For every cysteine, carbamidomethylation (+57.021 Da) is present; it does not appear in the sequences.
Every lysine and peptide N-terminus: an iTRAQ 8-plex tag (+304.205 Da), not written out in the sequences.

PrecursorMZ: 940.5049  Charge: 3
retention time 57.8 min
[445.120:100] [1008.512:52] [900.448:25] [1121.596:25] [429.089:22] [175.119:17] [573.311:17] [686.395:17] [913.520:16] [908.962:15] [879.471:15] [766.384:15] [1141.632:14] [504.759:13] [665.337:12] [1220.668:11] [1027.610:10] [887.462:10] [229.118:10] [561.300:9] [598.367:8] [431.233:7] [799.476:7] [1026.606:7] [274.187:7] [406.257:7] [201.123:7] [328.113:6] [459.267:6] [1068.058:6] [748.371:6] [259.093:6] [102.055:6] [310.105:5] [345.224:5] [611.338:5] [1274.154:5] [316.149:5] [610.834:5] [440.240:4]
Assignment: TSGDTLELVEESLDLNLLNNAVR [99%]
Theoretical neutral mass: 2818.4867 Da | Intensity explained: 53% | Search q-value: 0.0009 | Precursor neutral mass: 2818.493 Da
Ion assignments:
m/z 102.055: imm E
m/z 175.119: y(1)
m/z 201.123: internal-SL
m/z 229.118: internal-VE
m/z 259.093: internal-EE
m/z 274.187: y(2)
m/z 316.149: internal-SLD
m/z 345.224: y(3)
m/z 406.257: b(1)
m/z 459.267: y(4)
m/z 573.311: y(5)
m/z 665.337: b(4)
m/z 686.395: y(6)
m/z 748.371: b(5)-H2O
m/z 766.384: b(5)
m/z 799.476: y(7)
m/z 879.471: b(6)
m/z 913.520: y(8)
m/z 1008.512: b(7)
m/z 1026.606: y(9)
m/z 1121.596: b(8)
m/z 1141.632: y(10)
m/z 1220.668: b(9)

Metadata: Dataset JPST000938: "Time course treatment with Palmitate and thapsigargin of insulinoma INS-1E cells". The origin of the sample is Rattus rattus. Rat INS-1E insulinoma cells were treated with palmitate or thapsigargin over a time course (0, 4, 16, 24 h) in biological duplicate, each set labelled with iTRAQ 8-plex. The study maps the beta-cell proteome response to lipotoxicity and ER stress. Recorded for this sample: material: INS-1E insulinoma cells; strain: INS-1E. The enzyme used for digestion was trypsin. MS instrument: LTQ Orbitrap Velos | fragmentation: HCD.